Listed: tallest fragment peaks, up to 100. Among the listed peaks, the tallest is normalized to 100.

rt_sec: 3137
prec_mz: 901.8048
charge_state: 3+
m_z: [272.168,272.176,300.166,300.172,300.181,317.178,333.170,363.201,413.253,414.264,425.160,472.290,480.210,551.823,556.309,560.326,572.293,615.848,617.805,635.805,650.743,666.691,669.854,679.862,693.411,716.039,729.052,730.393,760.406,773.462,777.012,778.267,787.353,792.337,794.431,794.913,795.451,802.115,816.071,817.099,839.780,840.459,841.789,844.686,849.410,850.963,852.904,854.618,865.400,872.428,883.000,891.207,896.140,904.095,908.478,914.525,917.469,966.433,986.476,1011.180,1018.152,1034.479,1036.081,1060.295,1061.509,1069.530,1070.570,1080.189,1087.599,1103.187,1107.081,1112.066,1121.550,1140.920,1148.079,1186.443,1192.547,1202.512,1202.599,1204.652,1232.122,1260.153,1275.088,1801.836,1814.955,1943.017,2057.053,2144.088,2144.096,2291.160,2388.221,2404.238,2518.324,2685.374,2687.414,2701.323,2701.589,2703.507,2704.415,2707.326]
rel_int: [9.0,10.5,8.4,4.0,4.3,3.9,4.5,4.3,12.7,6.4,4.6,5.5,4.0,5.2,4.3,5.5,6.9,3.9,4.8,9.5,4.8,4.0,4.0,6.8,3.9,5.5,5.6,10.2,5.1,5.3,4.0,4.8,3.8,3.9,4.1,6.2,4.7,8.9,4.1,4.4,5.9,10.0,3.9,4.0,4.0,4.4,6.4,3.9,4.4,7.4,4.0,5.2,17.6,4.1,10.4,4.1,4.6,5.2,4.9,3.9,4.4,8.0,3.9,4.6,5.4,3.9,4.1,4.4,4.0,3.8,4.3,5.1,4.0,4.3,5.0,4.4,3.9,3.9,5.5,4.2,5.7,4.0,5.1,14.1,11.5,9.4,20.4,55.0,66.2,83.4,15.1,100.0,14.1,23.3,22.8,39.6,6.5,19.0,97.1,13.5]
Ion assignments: y12 2+ 679.86; y13 2+ 730.39; y15 2+ 850.96; y16 1814.96; y17 1943.02; y18 2057.05; y19 2144.09; y20 2291.16; y21 2404.24; y22 3+ 839.78; b2 300.17; b3 413.25; b4 560.33; b7-NH3 872.43; b8-NH3 986.48; a2 272.18; precursor-NH3 3+ 896.14
Leading candidate: WLLFSNQNIQTEEQAKEILAAEK (fairly confident, 90%)
Formula: C121H191N31O39
Precursor mass error: +0.4 ppm
Share of listed intensity explained: 35%

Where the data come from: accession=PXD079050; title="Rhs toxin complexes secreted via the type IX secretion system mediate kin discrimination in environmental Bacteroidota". The sample is from Chryseobacterium nematophagum. Experimental condition: material: culture supernatant (secreted proteins); time: overnight culture; extract: TCA precipitation. Proteins were cut into peptides with trypsin. MS instrument: timsTOF HT.